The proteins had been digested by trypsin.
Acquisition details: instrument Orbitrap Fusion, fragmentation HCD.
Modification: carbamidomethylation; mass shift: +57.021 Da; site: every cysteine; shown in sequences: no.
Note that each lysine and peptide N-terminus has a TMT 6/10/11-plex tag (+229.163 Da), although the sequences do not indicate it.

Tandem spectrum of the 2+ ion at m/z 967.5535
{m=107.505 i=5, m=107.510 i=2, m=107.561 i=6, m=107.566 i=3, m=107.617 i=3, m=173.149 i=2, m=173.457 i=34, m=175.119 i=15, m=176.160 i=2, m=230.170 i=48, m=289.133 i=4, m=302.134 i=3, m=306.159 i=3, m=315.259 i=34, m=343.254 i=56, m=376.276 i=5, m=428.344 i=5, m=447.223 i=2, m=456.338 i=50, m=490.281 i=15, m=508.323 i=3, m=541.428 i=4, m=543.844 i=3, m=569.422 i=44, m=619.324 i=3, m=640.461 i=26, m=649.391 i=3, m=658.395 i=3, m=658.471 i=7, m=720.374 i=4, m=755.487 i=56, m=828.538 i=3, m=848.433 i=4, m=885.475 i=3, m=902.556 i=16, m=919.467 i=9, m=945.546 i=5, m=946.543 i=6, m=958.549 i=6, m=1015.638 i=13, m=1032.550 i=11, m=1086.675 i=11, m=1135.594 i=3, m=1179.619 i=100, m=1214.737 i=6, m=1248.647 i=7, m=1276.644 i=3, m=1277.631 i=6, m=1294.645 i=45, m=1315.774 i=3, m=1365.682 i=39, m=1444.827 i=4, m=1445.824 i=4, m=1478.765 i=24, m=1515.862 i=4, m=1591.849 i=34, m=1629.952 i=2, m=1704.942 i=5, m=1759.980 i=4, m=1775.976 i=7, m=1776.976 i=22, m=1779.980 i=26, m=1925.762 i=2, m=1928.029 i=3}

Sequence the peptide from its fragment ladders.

The precursor's neutral mass is 1933.092 Da, given m/z 967.5535 and charge 2+.

The y ladder begins at 19.018 (water plus a proton) and is read from the C-terminus:
y1 175.119: +156.101 = R
y2 306.159: +131.040 = M
y4 490.281: +184.122 = a gap that could be A + L/I
y5 619.324: +129.043 = E
y6 720.374: +101.050 = T
y7 848.433: +128.059 = Q
y8 919.467: +71.034 = A
y9 1032.550: +113.083 = L/I
y10 1179.619: +147.069 = F
y11 1294.645: +115.026 = perhaps D
y12 1365.682: +71.037 = A
y13 1478.765: +113.083 = L/I
y14 1591.849: +113.084 = L/I
End of the y ladder to MH+: 342.25 = L/I with the terminal +229.16

We read the b series from the N-terminus, starting from a proton (1.007):
b1 343.254: +342.247 = L/I with the terminal +229.16
b2 456.338: +113.084 = L/I
b3 569.422: +113.084 = L/I
b4 640.461: +71.039 = A
b5 755.487: +115.026 = perhaps D
b6 902.556: +147.069 = F
b7 1015.638: +113.082 = L/I
b8 1086.675: +71.037 = A
b9 1214.737: +128.062 = Q
b10 1315.774: +101.037 = T
b11 1444.827: +129.053 = E
b12 1515.862: +71.035 = A
b14 1759.980: +244.118 = a gap that could be F + P, or L/I + M
Last b -> MH+ - H2O (whole peptide): 156.11 = R

Joining the ladders at b 1515.862 and y 306.159: 113.09 = L/I

These steps get as far as LLLA[gap 115.026]FLAQTEALMR, leaving the gaps open. Read L as L or I.

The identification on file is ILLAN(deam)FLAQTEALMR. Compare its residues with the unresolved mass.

115.026 Da is N(deam), whose residues add up to 115.027.
Peptide mass: 1933.091 Da (calculated).

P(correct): 0.99
Peaks accounted for:
175.119  y1
230.170  tag ion
289.133  y2-NH3
302.134  int. TEA
306.159  y2
315.259  a1
343.254  b1
428.344  a2
447.223  int. LAN(deam)F
456.338  b2
490.281  y4
541.428  a3
569.422  b3
619.324  y5
640.461  b4
720.374  y6
755.487  b5
848.433  y7
902.556  b6
919.467  y8
958.549  p-H2O++
1015.638  b7
1032.550  y9
1086.675  b8
1179.619  y10
1214.737  b9
1276.644  y11-H2O
1277.631  y11-NH3
1294.645  y11
1315.774  b10
1365.682  y12
1444.827  b11
1445.824  b11 isotope
1478.765  y13
1515.862  b12
1591.849  y14
1759.980  b14